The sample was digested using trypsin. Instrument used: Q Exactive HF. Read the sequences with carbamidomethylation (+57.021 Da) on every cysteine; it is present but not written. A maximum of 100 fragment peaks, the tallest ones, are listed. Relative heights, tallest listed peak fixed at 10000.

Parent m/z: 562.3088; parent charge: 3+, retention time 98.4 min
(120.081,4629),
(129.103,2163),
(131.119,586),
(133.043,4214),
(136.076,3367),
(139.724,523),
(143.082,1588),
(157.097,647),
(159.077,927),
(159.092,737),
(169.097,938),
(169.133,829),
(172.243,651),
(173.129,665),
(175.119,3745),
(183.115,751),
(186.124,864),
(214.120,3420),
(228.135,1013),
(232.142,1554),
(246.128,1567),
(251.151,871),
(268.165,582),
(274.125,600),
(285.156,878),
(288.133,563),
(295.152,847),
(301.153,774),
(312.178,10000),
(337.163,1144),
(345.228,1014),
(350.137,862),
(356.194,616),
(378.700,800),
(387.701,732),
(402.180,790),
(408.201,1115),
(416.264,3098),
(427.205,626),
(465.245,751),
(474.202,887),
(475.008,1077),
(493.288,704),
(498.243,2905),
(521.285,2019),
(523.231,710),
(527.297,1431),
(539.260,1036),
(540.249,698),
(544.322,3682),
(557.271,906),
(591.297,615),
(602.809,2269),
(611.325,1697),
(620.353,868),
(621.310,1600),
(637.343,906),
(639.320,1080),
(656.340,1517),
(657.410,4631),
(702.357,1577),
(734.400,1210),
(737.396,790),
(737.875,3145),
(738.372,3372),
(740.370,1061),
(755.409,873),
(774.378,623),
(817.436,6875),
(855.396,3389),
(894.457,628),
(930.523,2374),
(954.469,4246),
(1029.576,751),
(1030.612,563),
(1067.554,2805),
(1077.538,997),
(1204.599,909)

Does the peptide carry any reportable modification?
None.

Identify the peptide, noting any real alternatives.
QNLNSVVICLQALGR - 99%

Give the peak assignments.
133.043 imm. C(cam), 175.119 y1, 232.142 y2, 301.153 internal-NSV, 345.228 y3, 356.194 b3, 402.180 internal-CLQ, 416.264 y4, 527.297 y5-NH3, 539.260 b5-H2O, 540.249 b5-NH3, 544.322 y5, 557.271 b5, 639.320 b6-NH3, 656.340 b6, 657.410 y6, 737.396 b7-H2O, 738.372 b7-NH3, 755.409 b7, 817.436 y7, 930.523 y8

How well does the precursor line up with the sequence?
The expected m/z is 562.3103, making the error -2.6 ppm.

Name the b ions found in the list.
b3, b5, b6 and b7.